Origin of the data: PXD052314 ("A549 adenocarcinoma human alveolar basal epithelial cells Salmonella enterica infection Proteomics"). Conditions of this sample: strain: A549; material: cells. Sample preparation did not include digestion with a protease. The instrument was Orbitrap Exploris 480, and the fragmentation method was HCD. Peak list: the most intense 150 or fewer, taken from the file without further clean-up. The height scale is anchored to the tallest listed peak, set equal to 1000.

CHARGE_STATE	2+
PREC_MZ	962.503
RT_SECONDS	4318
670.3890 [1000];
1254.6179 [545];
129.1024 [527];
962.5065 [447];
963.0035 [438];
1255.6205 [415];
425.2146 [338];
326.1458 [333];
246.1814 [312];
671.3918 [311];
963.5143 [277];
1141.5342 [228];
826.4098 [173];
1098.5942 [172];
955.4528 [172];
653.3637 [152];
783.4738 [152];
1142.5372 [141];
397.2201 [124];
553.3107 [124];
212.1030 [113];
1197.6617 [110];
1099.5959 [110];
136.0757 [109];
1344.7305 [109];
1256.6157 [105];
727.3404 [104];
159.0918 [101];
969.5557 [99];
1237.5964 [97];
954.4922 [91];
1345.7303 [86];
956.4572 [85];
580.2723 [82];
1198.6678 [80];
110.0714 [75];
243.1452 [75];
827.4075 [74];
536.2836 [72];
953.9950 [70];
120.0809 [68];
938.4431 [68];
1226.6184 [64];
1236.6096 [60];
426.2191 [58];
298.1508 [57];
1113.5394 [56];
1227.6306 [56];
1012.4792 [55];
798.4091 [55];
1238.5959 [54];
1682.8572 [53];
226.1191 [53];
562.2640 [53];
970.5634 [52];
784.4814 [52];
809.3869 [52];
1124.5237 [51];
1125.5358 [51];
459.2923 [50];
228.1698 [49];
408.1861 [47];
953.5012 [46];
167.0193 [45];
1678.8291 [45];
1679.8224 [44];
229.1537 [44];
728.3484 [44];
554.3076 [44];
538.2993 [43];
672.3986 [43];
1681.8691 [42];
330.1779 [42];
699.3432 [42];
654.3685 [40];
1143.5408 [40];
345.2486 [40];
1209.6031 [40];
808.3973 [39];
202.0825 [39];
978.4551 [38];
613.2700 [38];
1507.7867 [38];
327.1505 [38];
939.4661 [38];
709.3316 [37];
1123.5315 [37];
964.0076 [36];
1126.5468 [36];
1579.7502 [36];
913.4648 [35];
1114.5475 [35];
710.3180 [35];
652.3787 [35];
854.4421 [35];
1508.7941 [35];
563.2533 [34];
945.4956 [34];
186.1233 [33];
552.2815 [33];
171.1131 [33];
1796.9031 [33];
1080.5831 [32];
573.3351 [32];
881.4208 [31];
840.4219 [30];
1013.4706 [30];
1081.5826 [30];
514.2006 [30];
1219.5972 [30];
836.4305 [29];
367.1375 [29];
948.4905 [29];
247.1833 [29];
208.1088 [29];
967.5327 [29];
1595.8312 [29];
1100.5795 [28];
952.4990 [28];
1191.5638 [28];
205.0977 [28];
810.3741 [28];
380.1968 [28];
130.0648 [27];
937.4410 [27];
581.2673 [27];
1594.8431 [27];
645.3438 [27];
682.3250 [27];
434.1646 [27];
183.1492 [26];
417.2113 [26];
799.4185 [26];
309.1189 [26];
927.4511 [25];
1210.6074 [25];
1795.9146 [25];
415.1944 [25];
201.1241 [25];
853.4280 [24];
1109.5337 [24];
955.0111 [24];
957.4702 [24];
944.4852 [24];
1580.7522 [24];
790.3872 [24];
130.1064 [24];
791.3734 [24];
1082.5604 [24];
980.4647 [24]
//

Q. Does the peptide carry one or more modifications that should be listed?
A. No, there is none to report.

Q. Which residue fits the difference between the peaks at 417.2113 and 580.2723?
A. The gap comes to 163.0610. The residue that fits is tyrosine (Y), residue mass 163.0633.

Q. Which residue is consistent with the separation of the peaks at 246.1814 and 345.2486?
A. The peaks are 99.0672 apart, matching valine (V) with residue mass 99.0684.

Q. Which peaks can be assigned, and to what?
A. y2+ +KV at 246.18; y3+ +V at 345.25; y4+ +N at 459.29; y5+ +N at 573.34; y6+ +P at 670.39; y7+ +I at 783.47; y8+ +W at 969.56; y9+ +E at 1098.59; y10+ +V at 1197.66; y11+ +F at 1344.73; y12+ +Y at 1507.79; y14+ +SS at 1681.87; y15+ +N at 1795.91; b2+ +KN at 243.15; b3+ +S at 330.18; b4+ +S at 417.21; b5+ +Y at 580.27; b6+ +F at 727.34; b7+ +V at 826.41; b8+ +E at 955.45; b9+ +W at 1141.53; b10+ +I at 1254.62; b13+ +PNN at 1579.75; b13++ at 790.39; b14+ +V at 1678.83; y2-H2O+ at 228.17; y2-NH3+ at 229.15; y6-NH3+ at 653.36; y9-H2O+ at 1080.58; b2-NH3+ at 226.12; b5-H2O+ at 562.26; b6-H2O+ at 709.33; b6-NH3+ at 710.32; b7-H2O+ at 808.40; b7-NH3+ at 809.39; b8-H2O+ at 937.44; b9-H2O+ at 1123.53; b10-H2O+ at 1236.61; b10-NH3+ at 1237.60; a5+ at 552.28; a6+ at 699.34; a8+ at 927.45; a9+ at 1113.54; a10+ at 1226.62; precursor-H2O++ at 953.50; precursor-NH3++ at 954.00; precursor++ at 962.51; internal-NS at 202.08; internal-PN at 212.10; internal-PNN at 326.15; internal-PNNV at 425.21; internal-PNNVK at 553.31; immonium F at 120.08; immonium Y at 136.08; immonium W at 159.09; y2+ iso1 at 247.18; internal-PNN iso1 at 327.15; internal-PNNV iso1 at 426.22; y6-NH3+ iso1 at 654.37; y6+ iso1 at 671.39; y6+ iso2 at 672.40; b6+ iso1 at 728.35; y7+ iso1 at 784.48; b7+ iso1 at 827.41; precursor-NH3++ iso1 at 954.49; b8+ iso1 at 956.46; precursor++ iso1 at 963.00; y8+ iso1 at 970.56; y9-H2O+ iso1 at 1081.58; y9+ iso1 at 1099.60; a9+ iso1 at 1114.55; b9+ iso1 at 1142.54; b9+ iso2 at 1143.54; y10+ iso1 at 1198.67; a10+ iso1 at 1227.63; b10-NH3+ iso1 at 1238.60; b10+ iso1 at 1255.62; b10+ iso2 at 1256.62; y11+ iso1 at 1345.73; y12+ iso1 at 1508.79; b13+ iso1 at 1580.75; b14+ iso1 at 1679.82; y15+ iso1 at 1796.90

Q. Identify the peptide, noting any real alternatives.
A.
1) KNSSYFVEWIPNNVKV (99%)